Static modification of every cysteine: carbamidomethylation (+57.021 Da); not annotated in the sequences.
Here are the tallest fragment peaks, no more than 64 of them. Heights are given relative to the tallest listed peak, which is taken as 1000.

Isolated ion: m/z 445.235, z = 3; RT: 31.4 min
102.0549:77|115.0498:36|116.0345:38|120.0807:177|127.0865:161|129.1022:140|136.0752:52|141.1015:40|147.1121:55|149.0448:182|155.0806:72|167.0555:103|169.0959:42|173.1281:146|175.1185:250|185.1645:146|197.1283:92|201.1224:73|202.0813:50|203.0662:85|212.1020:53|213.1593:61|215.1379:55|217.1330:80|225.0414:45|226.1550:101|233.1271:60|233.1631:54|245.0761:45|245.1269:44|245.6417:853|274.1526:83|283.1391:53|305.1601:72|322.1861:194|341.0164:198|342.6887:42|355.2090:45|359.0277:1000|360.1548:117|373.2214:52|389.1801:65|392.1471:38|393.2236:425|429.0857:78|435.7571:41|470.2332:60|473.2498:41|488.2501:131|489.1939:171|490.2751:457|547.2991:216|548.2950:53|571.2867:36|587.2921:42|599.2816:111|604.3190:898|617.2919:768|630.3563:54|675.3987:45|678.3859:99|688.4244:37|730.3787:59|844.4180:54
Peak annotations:
- 102.0549: immonium E
- 115.0498: int(GG)
- 120.0807: immonium F
- 127.0865: int(GP-CO)
- 141.1015: int(PA-CO)
- 155.0806: int(GP)
- 169.0959: int(PA)
- 175.1185: y1
- 212.1020: int(GGP)
- 217.1330: int(PF-CO)
- 226.1550: b2
- 245.0761: int(DE)
- 245.1269: int(PF)
- 245.6417: y4++
- 274.1526: y5++
- 283.1391: int(GGPA)
- 305.1601: y2-NH3
- 322.1861: y2
- 355.2090: b3-H2O
- 360.1548: int(PFD)
- 373.2214: b3
- 392.1471: int(FDE)
- 393.2236: y3
- 473.2498: y4-NH3
- 488.2501: b4
- 489.1939: int(PFDE)
- 490.2751: y4
- 547.2991: y5
- 571.2867: b11-H2O++
- 587.2921: y6-NH3
- 599.2816: b5-H2O
- 604.3190: y6
- 617.2919: b5
- 730.3787: b6
- 844.4180: b8
Sequences that fit:
1) KPFDEIGGPAFR | 99%
PTMs: none | Share of listed intensity explained: 66%

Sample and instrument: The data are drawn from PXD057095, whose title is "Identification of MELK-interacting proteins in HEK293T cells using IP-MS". The analysed material came from Homo sapiens. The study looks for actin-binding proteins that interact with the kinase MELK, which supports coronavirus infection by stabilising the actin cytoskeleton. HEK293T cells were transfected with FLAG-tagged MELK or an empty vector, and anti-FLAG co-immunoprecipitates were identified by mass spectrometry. Recorded for this sample: strain: HEK293T; material: cell lysate; extract: anti-FLAG immunoprecipitate, 3×FLAG peptide eluate; time: 48 h after transfection. Peptides were produced with trypsin as the protease. Precursors were fragmented using HCD; instrument: Q Exactive HF.